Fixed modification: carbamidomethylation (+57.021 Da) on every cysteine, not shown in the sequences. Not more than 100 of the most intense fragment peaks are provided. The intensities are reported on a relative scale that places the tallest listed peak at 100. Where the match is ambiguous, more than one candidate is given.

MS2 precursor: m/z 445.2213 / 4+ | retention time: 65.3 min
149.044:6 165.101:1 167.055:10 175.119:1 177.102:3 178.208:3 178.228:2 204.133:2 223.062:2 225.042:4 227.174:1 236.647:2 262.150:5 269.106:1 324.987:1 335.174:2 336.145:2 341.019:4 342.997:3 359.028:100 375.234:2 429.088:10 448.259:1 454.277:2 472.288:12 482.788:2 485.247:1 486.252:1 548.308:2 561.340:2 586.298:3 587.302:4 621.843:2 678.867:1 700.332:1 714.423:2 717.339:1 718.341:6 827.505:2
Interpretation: GGFCNFMHLK(+114.04)PISR (prob. 0.99)
Calculated monoisotopic mass: 1776.8552 Da
Mass error: +0.5 ppm
Explained intensity: 16%
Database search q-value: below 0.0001
Source protein: Splicing factor U2AF 35 kDa subunit (U2AF1, Q01081)
Position in protein: 166-179
Measured neutral mass: 1776.856 Da
Fragment assignments: 175.119 -> y1+, 236.647 -> y4++, 262.150 -> y2+, 375.234 -> y3+, 454.277 -> y4-H2O+, 472.288 -> y4+, 482.788 -> y7++, 548.308 -> y8++, 621.843 -> y9++, 678.867 -> y10++, 714.423 -> y5+, 827.505 -> y6+

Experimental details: Source species: Homo sapiens. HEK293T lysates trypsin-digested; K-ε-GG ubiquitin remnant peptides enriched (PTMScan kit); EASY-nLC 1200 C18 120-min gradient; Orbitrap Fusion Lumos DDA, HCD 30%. Conditions of this sample: strain: HEK293T; material: cells; genotype: mysterin RZ finger mutant (H4509A) overexpression; extract: K-ε-GG ubiquitin remnant peptide enrichment. The peptides come from proteins digested with trypsin. Peptides were fragmented with HCD and the spectra were recorded on Orbitrap Fusion Lumos.